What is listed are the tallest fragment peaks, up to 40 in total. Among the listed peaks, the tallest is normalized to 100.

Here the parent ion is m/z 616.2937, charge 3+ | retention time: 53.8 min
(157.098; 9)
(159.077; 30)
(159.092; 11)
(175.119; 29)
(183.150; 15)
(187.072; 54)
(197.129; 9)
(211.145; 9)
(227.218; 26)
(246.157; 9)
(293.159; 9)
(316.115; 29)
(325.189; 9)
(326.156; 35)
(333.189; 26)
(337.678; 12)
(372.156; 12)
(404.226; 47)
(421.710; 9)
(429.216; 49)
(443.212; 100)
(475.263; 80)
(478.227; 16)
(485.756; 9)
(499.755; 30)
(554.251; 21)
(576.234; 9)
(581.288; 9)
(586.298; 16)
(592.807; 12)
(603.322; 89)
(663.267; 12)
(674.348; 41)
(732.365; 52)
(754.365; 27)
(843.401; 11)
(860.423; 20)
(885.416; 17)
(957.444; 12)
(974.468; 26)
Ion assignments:
159.077,a2
175.119,y1
183.150,internal PL-CO
187.072,b2
211.145,internal PL
246.157,y2
293.159,y6-H2O²⁺
316.115,b3
325.189,internal PLN
333.189,y3
404.226,y4
421.710,y8-H2O²⁺
475.263,y5
576.234,b5
586.298,y6-NH3
592.807,y11²⁺
603.322,y6
663.267,b6
732.365,y7
843.401,y8-NH3
860.423,y8
957.444,y9-NH3
974.468,y9
Matches:
- GEELM[Oxidation]SPLNQEQAASAR	0.99
Modified residues: oxidation on M5
Molecular formula: C74H123N23O30S
Mass error: +3.6 ppm
Share of listed intensity explained: 59%
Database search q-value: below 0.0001
Source protein: Unconventional myosin-Ic (myo1cb, A0A286Y9H2)
Taxon: Danio rerio
Measured neutral mass: 1845.859 Da
Order taken from the database: G1-E2, L4-M5, P7-L8

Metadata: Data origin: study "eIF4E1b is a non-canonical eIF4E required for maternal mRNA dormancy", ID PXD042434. The sample was sourced from Danio rerio. Digestion: trypsin. Precursors were fragmented using HCD.